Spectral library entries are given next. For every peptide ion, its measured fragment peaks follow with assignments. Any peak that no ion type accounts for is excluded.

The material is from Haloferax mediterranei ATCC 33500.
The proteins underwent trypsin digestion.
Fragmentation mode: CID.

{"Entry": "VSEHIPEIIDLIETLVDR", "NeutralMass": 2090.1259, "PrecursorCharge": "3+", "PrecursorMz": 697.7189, "ions": [[72.080, 0.091, "imm(V)"], [86.095, 1.000, "imm(L/I)"], [87.097, 0.058, "imm(L/I) isotope"], [110.070, 0.035, "imm(H)"], [175.117, 0.041, "y1"], [229.118, 0.047, "internal ID"], [290.145, 0.117, "y2"], [342.204, 0.038, "internal IID"], [389.218, 0.092, "y3"], [423.241, 0.031, "y7++"], [453.235, 0.085, "b8++"], [502.299, 0.068, "y4"], [509.784, 0.056, "b9++"], [566.299, 0.098, "b5"], [567.296, 0.154, "b10++"], [603.342, 0.129, "y5"], [623.838, 0.115, "b11++"], [680.378, 0.029, "b12++"], [691.713, 0.027, "parent-H2O+++"], [732.388, 0.238, "y6"], [792.394, 0.035, "b7"], [845.468, 0.086, "y7"], [905.464, 0.054, "b8"], [1073.584, 0.053, "y9"], [1133.578, 0.076, "b10"], [1246.669, 0.058, "b11"]]}
P(correct): 99%

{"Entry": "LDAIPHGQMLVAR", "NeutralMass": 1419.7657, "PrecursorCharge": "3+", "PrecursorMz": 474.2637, "ions": [[70.064, 0.134, "imm(P)"], [72.079, 0.087, "imm(V)"], [86.095, 1.000, "imm(L/I)"], [201.123, 0.181, "a2"], [229.119, 0.283, "b2"], [323.144, 0.043, "internal HGQ"], [456.248, 0.133, "y8++"], [458.308, 0.038, "y4"], [496.263, 0.053, "y9-NH3++"], [504.774, 0.538, "y9++"], [529.781, 0.035, "b10-H2O++"], [588.320, 0.045, "b11++"], [596.826, 0.151, "y11++"], [654.354, 0.190, "y12++"], [774.420, 0.053, "y7"], [911.477, 0.034, "y8"], [1008.547, 0.089, "y9"]]}
P(correct): 99%

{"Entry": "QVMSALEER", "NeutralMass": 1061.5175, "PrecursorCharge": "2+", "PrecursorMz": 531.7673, "ions": [[104.052, 0.535, "imm(M)"], [175.118, 0.455, "y1"], [200.138, 0.410, "a2"], [210.124, 0.229, "b2-H2O"], [211.106, 0.281, "b2-NH3"], [228.133, 0.271, "b2"], [287.138, 0.109, "y2-NH3"], [304.160, 0.176, "y2"], [352.681, 0.244, "y6++"], [359.172, 0.144, "b3"], [409.196, 0.080, "y7-H2O++"], [418.200, 0.396, "y7++"], [433.204, 0.352, "y3"], [522.762, 1.000, "parent-H2O++"], [546.286, 0.241, "y4"], [617.326, 0.275, "y5"], [686.340, 0.090, "y6-H2O"], [704.355, 0.639, "y6"], [835.395, 0.886, "y7"], [934.451, 0.087, "y8"]]}
P(correct): 99%